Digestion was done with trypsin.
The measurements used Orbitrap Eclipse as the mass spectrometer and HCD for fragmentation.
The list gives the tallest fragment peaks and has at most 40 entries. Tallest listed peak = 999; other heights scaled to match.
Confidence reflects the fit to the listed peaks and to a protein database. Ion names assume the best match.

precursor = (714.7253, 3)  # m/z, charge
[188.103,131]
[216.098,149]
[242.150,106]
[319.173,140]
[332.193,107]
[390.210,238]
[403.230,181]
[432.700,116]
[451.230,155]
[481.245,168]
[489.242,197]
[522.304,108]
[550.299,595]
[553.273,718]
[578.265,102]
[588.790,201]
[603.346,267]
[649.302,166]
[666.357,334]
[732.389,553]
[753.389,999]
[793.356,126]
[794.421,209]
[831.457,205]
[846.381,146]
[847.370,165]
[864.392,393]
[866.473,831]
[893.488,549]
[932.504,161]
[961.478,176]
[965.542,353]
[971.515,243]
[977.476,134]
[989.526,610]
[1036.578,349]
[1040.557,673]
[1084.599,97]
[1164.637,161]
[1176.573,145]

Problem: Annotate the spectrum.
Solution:
1040.56,b9
989.53,y10
550.30,b5
732.39,y7
893.49,b8
603.35,y6
971.52,y10-H2O
794.42,b7
831.46,y8
403.23,y4
932.50,y9
451.23,b4
522.30,a5
332.19,y3
1084.60,y11-H2O

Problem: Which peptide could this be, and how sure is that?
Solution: ELAHVPFVFIGTVESIANAK
Confidence in the match: secure, 98%

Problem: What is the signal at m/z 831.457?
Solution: m/z 831.457 is y8: the last 8 residues (VESIANAK), charge 1+.

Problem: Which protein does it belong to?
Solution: Fragile X messenger ribonucleoprotein 1 homolog (Fmr1, Q9NFU0), residues 337 to 356.